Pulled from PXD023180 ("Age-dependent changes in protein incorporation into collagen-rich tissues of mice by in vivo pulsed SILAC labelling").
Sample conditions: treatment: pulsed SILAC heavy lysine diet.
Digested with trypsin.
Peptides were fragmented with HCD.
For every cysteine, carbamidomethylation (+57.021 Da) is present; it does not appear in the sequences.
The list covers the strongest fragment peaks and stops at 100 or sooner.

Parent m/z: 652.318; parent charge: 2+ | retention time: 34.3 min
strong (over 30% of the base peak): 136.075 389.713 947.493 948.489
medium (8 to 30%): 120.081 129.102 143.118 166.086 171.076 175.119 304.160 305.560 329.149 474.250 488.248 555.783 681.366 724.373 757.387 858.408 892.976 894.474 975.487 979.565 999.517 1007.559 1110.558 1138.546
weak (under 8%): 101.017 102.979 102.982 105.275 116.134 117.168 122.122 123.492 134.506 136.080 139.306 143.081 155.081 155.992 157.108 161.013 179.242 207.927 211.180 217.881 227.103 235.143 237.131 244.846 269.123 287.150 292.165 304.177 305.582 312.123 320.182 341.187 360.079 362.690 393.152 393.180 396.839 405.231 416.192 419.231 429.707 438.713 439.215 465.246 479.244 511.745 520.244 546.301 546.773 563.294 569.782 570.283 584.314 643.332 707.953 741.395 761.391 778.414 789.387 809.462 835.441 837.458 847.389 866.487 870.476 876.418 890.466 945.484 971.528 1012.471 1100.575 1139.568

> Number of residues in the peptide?
Number of residues: 10.

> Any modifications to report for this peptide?
The answer is no.

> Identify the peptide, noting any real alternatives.
YKDRPESVYF, confident

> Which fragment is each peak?
120.081: imm F
136.075: imm Y
166.086: y1
292.165: b2
329.149: y2
429.707: b7-H2O++
438.713: b7++
439.215: b7++ M+1
479.244: b8-H2O++
488.248: b8++
563.294: b4
569.782: b9++
761.391: a6
789.387: b6
858.408: b7-H2O
876.418: b7
947.493: a8
975.487: b8
1012.471: y8
1110.558: a9
1138.546: b9

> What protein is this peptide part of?
Proteoglycan 4 (Prg4, Q9JM99), residues 901 to 910.

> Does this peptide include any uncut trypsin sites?
Yes: after K2 (1 in all).